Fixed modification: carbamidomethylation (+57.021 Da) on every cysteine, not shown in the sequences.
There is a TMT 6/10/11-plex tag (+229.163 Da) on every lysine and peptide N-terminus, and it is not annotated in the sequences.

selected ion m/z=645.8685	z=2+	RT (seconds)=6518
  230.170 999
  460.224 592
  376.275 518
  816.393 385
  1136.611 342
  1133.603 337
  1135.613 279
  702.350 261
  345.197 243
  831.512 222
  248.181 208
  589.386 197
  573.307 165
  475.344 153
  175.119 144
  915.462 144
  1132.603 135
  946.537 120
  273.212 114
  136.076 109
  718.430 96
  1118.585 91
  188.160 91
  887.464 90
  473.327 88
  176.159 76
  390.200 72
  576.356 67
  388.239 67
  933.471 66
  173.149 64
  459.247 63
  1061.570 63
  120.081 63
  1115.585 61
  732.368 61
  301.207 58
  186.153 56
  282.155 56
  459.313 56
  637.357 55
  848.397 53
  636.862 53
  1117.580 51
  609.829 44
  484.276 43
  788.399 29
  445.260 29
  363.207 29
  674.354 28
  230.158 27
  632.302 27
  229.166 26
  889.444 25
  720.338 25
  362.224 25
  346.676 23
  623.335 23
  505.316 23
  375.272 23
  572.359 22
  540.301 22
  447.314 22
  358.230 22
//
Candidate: DDLENVK
Estimated probability: 99%
Modifications: only the fixed ones | Matched intensity: 56% | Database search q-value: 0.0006 | Taxon: Homo sapiens | Stretches of unproven order: none
Fragment matches: y1 +K = 376.28; y2 +V = 475.34; y3 +N = 589.39; y4 +E = 718.43; y5 +L = 831.51; y6 +D = 946.54; b1 +D = 345.20; b2 +D = 460.22; b3 +L = 573.31; b4 +E = 702.35; b5 +N = 816.39; b6 +V = 915.46; y3-NH3 = 572.36; a4 = 674.35; a5 = 788.40; a6 = 887.46; p-H2O 2+ = 636.86; p-NH3 2+ = 637.36; intact tag = 230.17

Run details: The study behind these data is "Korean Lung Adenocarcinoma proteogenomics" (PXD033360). Species sampled: Homo sapiens. Sample details: material: lung tissue; clinical group: never-smoker lung adenocarcinoma without EGFR or ALK alteration; extract: tryptic peptides, high-pH reversed-phase fraction, global proteome; fraction: 10. Digestion enzyme: trypsin. MS instrument: Q Exactive | fragmentation: HCD.